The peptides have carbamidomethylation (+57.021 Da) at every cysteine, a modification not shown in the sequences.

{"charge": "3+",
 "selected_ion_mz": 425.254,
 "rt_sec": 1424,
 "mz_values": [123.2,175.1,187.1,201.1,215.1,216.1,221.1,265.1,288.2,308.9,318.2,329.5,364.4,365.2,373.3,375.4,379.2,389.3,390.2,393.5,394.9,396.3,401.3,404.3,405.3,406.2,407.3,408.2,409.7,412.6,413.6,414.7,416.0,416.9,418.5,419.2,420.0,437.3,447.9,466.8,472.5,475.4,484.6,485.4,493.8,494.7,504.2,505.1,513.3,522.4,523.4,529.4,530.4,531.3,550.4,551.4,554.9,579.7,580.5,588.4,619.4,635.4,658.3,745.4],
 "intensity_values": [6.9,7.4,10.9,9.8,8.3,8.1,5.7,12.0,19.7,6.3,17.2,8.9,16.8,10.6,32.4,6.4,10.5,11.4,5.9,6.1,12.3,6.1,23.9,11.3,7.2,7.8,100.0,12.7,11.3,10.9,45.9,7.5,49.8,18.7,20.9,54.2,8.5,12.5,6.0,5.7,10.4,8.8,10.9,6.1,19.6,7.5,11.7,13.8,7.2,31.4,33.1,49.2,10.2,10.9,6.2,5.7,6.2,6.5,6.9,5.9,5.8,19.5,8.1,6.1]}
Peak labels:
* 175.1 = y(1)
* 288.2 = y(2)
* 401.3 = y(3)
* 658.3 = y(5)
* 416.0 = b(4)
* 308.9 = b(6)^2
* 437.3 = b(8)^2
* 493.8 = b(9)^2
* 550.4 = b(10)^2
* 265.1 = b(5)^2 or y(4)^2
* 364.4 = b(7)-H2O^2 or y(6)-H2O^2
* 373.3 = y(6)^2 or b(7)^2
* 529.4 = y(4) or b(5)
* 419.2 = prec-H2O^3
* 416.9 = b(4)+i
Ranking:
#1 SKLSLSEQLLR 0.99
Modified residues: none; Chemical formula: C55H100N16O18; Bond coverage: 5 of 10; Source protein: L-fucose kinase (FCSK, A0A9L0RJQ5); Organism: Equus caballus; Observed mass: 1272.740 Da

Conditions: Species of origin: Equus caballus. The peptides come from proteins digested with trypsin. Spectra from Orbitrap Fusion. The fragment scans are low resolution (about ±0.5 m/z).